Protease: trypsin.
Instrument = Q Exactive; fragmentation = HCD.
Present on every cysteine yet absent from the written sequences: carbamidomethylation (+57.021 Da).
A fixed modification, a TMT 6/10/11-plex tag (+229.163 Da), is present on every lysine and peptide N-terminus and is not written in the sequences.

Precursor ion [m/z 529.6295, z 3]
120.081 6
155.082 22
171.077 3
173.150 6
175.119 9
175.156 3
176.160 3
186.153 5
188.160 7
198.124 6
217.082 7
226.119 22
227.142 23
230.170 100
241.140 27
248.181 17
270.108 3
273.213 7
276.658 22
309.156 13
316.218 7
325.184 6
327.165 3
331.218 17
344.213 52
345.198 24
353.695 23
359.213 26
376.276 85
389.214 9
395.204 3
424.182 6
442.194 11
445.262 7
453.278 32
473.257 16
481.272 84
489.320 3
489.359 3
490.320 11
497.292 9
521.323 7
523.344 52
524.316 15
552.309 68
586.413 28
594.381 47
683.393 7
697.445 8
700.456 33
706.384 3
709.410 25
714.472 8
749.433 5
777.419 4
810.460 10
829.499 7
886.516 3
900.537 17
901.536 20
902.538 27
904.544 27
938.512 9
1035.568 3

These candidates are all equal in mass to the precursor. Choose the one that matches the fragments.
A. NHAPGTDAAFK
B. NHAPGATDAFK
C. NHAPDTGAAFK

Candidate B, NHAPGATDAFK. The b and y ions that match come to 13 for A, 17 for B and 11 for C.

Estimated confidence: 99%
Ion assignments:
y1: 376.276
y2: 523.344
y3: 594.381
y4: 709.410
y5: 810.460
y7: 938.512
y8: 1035.568
b1: 344.213
b2: 481.272
b2 2+: 241.140
b3: 552.309
b3 2+: 276.658
b4 2+: 325.184
b5: 706.384
b5 2+: 353.695
b6: 777.419
b6 2+: 389.214
a1: 316.218
a2: 453.278
a3: 524.316
int. PG: 155.082
int. TD: 217.082
int. APG: 226.119
int. PGAT: 327.165
int. PGATD: 442.194
immonium F: 120.081
tag ion: 230.170